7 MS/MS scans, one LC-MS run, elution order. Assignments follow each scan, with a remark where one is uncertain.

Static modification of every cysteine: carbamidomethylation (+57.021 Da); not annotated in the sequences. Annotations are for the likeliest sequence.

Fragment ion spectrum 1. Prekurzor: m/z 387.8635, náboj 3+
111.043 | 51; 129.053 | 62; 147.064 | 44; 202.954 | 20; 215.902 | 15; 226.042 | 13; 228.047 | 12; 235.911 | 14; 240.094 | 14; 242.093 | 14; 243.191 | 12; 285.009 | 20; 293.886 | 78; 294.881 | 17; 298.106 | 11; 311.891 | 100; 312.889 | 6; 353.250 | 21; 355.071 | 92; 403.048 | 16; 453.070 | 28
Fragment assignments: no assignments
ID: no peptide assigned
Observed mass: 1160.569 Da

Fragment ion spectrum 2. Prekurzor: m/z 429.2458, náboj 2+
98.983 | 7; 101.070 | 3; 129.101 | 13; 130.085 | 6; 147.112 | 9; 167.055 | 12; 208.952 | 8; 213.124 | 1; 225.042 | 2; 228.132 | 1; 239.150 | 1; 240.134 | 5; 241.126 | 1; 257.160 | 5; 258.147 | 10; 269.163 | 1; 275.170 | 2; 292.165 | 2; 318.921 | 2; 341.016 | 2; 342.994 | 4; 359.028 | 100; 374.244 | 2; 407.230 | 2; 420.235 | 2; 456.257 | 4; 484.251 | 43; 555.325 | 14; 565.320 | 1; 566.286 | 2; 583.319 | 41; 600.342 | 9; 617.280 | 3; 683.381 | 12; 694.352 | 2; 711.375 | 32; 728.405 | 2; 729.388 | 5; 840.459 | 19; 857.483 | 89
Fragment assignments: y1 (147.112) | y2 (275.170) | y3 (374.244) | y5 (600.342) | b4 (484.251) | b5 (583.319) | b5^2 (292.165) | b6 (711.375) | y1-H2O (129.101) | y1-NH3 (130.085) | y2-H2O (257.160) | y2-NH3 (258.147) | y6-H2O (683.381) | b2-NH3 (241.126) | b5-H2O (565.320) | b5-NH3 (566.286) | b6-NH3 (694.352) | a4 (456.257) | a5 (555.325) | precursor-H2O^2 (420.235) | precursor (857.483) | imm(Q) (101.070)
ID: RTPEVQK
Certainty: tentative
Observed mass: 856.477 Da

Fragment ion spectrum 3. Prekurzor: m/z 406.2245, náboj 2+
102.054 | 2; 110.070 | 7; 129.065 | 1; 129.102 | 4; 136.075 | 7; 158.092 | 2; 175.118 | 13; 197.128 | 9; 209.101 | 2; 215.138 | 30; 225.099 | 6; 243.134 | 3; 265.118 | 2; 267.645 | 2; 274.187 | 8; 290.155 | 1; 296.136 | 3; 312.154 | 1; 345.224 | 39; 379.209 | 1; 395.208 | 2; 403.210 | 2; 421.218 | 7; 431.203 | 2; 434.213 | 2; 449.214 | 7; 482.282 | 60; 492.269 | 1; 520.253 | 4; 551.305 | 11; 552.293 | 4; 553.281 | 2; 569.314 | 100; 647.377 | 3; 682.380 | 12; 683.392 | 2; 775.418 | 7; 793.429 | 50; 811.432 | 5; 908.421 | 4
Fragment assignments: y1 (175.118) | y3 (345.224) | y4 (482.282) | b2 (215.138) | y1-NH3 (158.092) | y5-H2O^2 (290.155) | b2-H2O (197.128) | b3-H2O (312.154) | b4-H2O (449.214) | imm(H) (110.070)
ID: TLDHIGR
Certainty: tentative
Observed mass: 810.434 Da

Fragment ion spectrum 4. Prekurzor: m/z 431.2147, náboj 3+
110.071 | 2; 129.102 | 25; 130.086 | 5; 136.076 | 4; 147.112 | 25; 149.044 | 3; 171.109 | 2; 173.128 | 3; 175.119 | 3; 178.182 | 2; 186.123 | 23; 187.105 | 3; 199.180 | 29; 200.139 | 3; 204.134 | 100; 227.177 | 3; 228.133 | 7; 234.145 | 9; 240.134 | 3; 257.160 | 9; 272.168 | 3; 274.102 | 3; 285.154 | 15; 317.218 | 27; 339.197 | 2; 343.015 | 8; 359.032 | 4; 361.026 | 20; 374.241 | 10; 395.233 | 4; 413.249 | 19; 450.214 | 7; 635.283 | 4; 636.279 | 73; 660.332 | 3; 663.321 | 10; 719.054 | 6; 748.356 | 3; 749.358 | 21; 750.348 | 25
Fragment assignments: no assignments
ID: no reliable match
Observed mass: 1290.622 Da

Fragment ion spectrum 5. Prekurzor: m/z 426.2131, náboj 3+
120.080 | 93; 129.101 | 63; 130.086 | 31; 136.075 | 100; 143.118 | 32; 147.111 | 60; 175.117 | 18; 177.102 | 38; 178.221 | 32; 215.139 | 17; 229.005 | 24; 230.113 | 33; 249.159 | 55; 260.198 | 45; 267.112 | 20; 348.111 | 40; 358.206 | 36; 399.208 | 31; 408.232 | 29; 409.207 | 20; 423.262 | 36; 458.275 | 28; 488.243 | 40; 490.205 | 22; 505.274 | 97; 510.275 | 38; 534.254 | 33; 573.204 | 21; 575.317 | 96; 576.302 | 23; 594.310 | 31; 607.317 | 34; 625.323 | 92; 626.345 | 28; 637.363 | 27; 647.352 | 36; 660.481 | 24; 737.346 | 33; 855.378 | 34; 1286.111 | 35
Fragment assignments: y1 (147.111) | y2 (260.198) | y3 (423.262) | y5 (625.323) | b3 (358.206) | b4 (505.274) | y1-H2O (129.101) | y1-NH3 (130.086) | y5-H2O (607.317) | b4-NH3 (488.243) | int TQ (230.113) | imm(F) (120.080) | imm(Y) (136.075)
ID: KTQFM[Oxidation]DSYLK
Certainty: good
Mods: oxidation on M5
Molecular formula: C57H89N13O18S
Observed mass: 1275.617 Da
Order not fixed by the main ion series: K1-Q3, D6-S7

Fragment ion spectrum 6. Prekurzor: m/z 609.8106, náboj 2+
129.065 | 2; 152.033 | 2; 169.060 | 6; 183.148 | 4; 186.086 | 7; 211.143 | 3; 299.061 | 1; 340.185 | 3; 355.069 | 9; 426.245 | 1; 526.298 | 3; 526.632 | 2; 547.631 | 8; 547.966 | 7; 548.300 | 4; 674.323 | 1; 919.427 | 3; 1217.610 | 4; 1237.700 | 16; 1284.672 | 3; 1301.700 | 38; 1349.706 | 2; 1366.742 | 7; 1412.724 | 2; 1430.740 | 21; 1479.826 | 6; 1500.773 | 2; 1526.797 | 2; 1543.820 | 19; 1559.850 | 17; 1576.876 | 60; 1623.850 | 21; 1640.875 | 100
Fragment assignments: b2 (186.086) | y4-NH3 (548.300) | b2-NH3 (169.060)
ID: QGPYHAFRSR
Certainty: speculative
Observed mass: 1217.607 Da

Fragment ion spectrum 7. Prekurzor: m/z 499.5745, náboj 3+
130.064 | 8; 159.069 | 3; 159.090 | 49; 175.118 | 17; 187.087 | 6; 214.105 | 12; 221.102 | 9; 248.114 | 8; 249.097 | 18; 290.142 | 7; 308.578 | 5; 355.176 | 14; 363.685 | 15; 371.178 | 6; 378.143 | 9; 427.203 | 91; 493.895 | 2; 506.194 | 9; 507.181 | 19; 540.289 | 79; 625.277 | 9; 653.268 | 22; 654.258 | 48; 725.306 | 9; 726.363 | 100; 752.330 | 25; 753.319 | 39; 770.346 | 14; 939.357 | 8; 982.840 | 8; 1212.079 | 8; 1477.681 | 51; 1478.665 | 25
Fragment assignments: no assignments
ID: no confident match
Observed mass: 1495.702 Da

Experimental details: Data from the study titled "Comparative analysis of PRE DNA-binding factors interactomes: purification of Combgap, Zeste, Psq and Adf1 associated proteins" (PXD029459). Sample source (organism): Drosophila melanogaster. Conditions of this sample: strain: S2 cells; material: nuclear extract; extract: immunoprecipitation eluate. Proteins were digested with trypsin. Data acquired on Orbitrap Fusion Lumos.